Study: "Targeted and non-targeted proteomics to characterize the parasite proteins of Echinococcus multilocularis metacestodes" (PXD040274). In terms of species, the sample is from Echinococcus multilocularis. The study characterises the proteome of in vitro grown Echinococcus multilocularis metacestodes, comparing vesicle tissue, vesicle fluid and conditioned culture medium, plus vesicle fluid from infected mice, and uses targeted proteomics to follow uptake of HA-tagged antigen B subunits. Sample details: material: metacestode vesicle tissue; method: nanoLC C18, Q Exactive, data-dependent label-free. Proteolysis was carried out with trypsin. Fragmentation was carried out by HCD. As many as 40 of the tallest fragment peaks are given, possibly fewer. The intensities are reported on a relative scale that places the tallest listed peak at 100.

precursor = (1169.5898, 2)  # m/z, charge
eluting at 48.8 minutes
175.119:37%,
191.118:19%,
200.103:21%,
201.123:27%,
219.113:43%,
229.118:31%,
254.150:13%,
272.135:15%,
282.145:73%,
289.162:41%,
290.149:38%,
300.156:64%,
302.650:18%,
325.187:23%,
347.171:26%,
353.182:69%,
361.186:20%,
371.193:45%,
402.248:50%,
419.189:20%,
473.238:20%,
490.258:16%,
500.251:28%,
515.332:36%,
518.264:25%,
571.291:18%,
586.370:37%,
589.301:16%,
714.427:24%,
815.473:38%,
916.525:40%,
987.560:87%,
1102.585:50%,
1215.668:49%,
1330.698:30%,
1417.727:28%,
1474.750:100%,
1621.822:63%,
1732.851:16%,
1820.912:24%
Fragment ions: 1474.750 (y14), 987.560 (y9), 282.145 (b3-H2O), 353.182 (b4-H2O), 300.156 (b3), 1621.822 (y15), 1102.585 (y10), 402.248 (y3), 1215.668 (y11), 371.193 (b4), 219.113 (internal-AF), 289.162 (y2), 916.525 (y8), 290.149 (internal-AAF), 815.473 (y7), 586.370 (y5), 175.119 (y1), 515.332 (y4), 229.118 (b2), 1330.698 (y12), 500.251 (b5-H2O), 1417.727 (y13), 201.123 (a2), 347.171 (internal-FAQ), 518.264 (b5), 714.427 (y6), 1820.912 (y17), 200.103 (internal-AQ), 361.186 (internal-AAFA), 191.118 (internal-AF-CO), 571.291 (b6-H2O), 1732.851 (y16-NH3), 589.301 (b6), 272.135 (y2-NH3)
First choice: EVAAFAQFGSDLDATTQALLNR
Confidence: near certain
Modified residues: none; Elemental formula: C102H160N28O35; Theoretical neutral mass: 2337.1601 Da; Precursor mass error: +2.1 ppm; Bonds covered: 20 of 21; Precursor neutral mass: 2337.165 Da